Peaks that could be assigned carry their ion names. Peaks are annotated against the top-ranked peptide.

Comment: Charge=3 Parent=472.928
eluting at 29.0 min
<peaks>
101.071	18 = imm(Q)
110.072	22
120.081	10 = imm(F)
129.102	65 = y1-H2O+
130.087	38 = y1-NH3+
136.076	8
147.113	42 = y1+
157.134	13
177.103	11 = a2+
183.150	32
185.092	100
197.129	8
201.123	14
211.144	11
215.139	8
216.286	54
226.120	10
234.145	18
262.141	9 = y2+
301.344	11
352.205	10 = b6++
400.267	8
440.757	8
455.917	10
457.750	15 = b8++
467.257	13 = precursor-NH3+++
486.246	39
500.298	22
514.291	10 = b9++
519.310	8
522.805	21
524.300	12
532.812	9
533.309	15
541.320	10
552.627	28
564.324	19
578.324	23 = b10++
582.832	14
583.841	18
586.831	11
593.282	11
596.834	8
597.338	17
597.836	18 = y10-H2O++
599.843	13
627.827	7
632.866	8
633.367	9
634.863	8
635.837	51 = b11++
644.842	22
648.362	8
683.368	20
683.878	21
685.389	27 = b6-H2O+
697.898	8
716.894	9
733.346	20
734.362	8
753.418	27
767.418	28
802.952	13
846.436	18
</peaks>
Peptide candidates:
* GFRSVRPNLQDK (prob. 90%)
Chemical formula: C61H101N21O18; Monoisotopic mass: 1415.7633 Da; Bonds covered: 5 of 11; Protein match: Sorbin and SH3 domain-containing protein 2 (Sorbs2, Q3UTJ2); Position in protein: 69-80; Precursor neutral mass: 1415.762 Da

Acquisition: The biological material was derived from Mus musculus. The sample: strain: C57BL/10J; extract: SDS lysate, MED FASP LysC and trypsin digest. Protein cleavage by trypsin. Instrument: Q Exactive HF, HCD.